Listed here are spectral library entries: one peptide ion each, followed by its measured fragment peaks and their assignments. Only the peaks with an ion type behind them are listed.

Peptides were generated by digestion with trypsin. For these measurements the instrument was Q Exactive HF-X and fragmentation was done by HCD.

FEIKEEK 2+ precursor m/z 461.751
[102.057,721] = imm E|[120.083,9999] = imm F|[129.104,7946] = y1-H2O|[130.088,962] = y1-NH3
[147.115,1437] = y1|[249.127,5851] = a2|[258.148,1183] = y2-H2O|[276.159,1151] = y2
[277.122,3723] = b2|[323.698,500] = y5++|[371.232,578] = int EIK|[379.213,932] = y6-H2O++
[387.193,1369] = y3-H2O|[405.203,896] = y3|[452.745,554] = prec-H2O++|[453.238,433] = prec-NH3++
[500.279,518] = int EIKE|[533.300,1606] = y4|[628.372,465] = y5-H2O|[646.387,3816] = y5
[775.428,1655] = y6
Confidence in the match: fairly confident, 90%

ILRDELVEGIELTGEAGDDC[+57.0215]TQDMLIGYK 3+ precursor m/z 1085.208
[102.057,584] = imm E|[129.104,833] = y1-H2O|[130.088,1063] = y1-NH3|[136.078,523] = imm Y
[143.120,467] = int GI-CO|[147.115,2464] = y1|[159.078,452] = int TG|[171.116,517] = int GI
[187.074,718] = int EG|[215.142,831] = int LT|[243.137,635] = int EL|[258.112,586] = int GEA
[288.122,970] = int TGE|[300.159,757] = int EGI|[310.180,991] = y2|[359.161,434] = int TGEA
[367.202,9999] = y3|[480.288,3859] = y4|[513.293,1490] = b9++|[569.835,677] = b10++
[593.374,1914] = y5|[627.358,809] = b5|[634.357,1913] = b11++|[724.416,1354] = y6
[740.442,1271] = b6|[741.430,1562] = b13++|[839.512,3283] = b7|[967.507,1100] = y8
[968.548,2900] = b8|[1025.576,2524] = b9|[1068.557,1189] = y9|[1079.532,406] = prec-NH3+++
[1110.663,532] = a10|[1138.663,2988] = b10|[1228.584,882] = y10|[1267.707,3156] = b11
[1343.613,1089] = y11|[1380.792,1546] = b12|[1458.642,887] = y12|[1481.850,768] = b13
[1515.664,2544] = y13|[1586.704,1196] = y14|[1667.903,548] = b15|[1772.775,614] = y16
Confidence in the match: confident, 99%

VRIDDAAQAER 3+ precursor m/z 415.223
[101.073,2345] = imm Q|[102.057,2171] = imm E|[158.095,828] = y1-NH3|[175.122,4746] = y1
[200.106,887] = int AQ|[239.154,644] = b2-NH3|[243.130,1593] = y4-H2O++|[300.166,763] = b5++
[304.166,1616] = y2|[375.204,7763] = y3|[484.295,2206] = b4|[486.238,3794] = y4-NH3
[503.264,7065] = y4|[574.302,2331] = y5|[599.323,9232] = b5|[642.362,594] = a6
[670.361,9999] = b6|[713.403,1258] = a7|[741.399,2754] = b7
Confidence in the match: confident, 99%

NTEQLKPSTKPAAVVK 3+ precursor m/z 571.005
[102.057,1456] = imm E|[129.104,9999] = y1-H2O|[130.088,2721] = y1-NH3|[147.115,5387] = y1
[188.106,4731] = a2|[198.091,1047] = b2-H2O|[216.101,4840] = b2|[240.137,942] = int PAA
[246.184,1531] = y2|[292.697,1608] = y6++|[327.133,1196] = b3-H2O|[339.207,1618] = int PAAV
[438.277,1193] = int PAAVV|[473.206,1073] = b4|[499.312,4895] = y10++|[532.990,1038] = y15+++
[533.321,1301] = y15+++ iso1|[563.361,1695] = y11++|[565.002,2238] = prec-H2O+++|[565.333,3137] = prec-NH3+++
[584.383,7012] = y6|[674.928,1117] = y13-H2O++|[675.425,2500] = y13-NH3++|[683.933,1483] = y13++
[684.433,1569] = y13++ iso1|[739.447,1377] = y14-H2O++|[748.456,3822] = y14++|[997.615,4485] = y10
Confidence in the match: confident, 99%

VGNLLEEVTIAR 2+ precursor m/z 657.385
[129.104,878] = a2|[157.099,970] = b2|[172.074,712] = int GN|[173.131,580] = int VT-CO
[175.121,1211] = y1|[183.116,735] = int VT-H2O|[187.147,390] = int TI-CO|[199.184,373] = int LL-CO
[201.126,663] = int VT|[215.141,403] = int TI|[227.178,407] = int LL|[246.159,875] = y2
[271.144,6796] = b3|[285.160,1878] = int GNL|[341.223,559] = int NLL|[356.234,2915] = a4
[359.243,678] = y3|[384.229,2118] = b4|[398.246,945] = int GNLL|[460.294,1988] = y4
[469.319,564] = a5|[480.289,621] = b5-NH3|[497.317,698] = b5|[559.364,1982] = y5
[688.408,3332] = y6|[799.448,590] = y7-H2O|[817.452,9999] = y7|[930.537,8471] = y8
[1043.625,1357] = y9|[1214.687,925] = y11
Confidence in the match: confident, 99%

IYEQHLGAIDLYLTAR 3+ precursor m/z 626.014
[102.057,551] = imm E|[110.073,1593] = imm H|[136.077,9999] = imm Y|[175.121,1878] = y1
[201.126,1277] = int ID-CO|[229.119,876] = int ID|[246.160,672] = y2|[249.163,7836] = a2
[251.153,784] = int HL|[277.158,2773] = b2|[330.183,547] = y3-NH3|[347.208,4653] = y3
[377.161,831] = int EQH-H2O|[379.212,525] = int QHL|[395.172,1489] = int EQH|[460.294,8188] = y4
[508.258,871] = int EQHL|[558.236,967] = int YEQH|[570.795,1398] = b10++|[623.359,9037] = y5
[643.328,834] = a5|[671.322,1863] = b5|[671.887,1701] = y12++|[726.909,556] = y13-H2O++
[727.411,732] = y13-H2O++ iso1|[736.444,3552] = y6|[784.409,1012] = b6|[791.434,1240] = y14-H2O++
[800.433,1019] = y14++|[841.430,663] = b7|[851.472,5610] = y7|[881.970,2489] = y15++
[884.477,519] = a8|[912.469,2890] = b8|[964.556,1306] = y8|[1025.553,553] = b9
[1035.599,743] = y9|[1092.620,4536] = y10|[1140.581,3498] = b10|[1205.703,1701] = y11
[1253.667,926] = b11
Confidence in the match: confident, 99%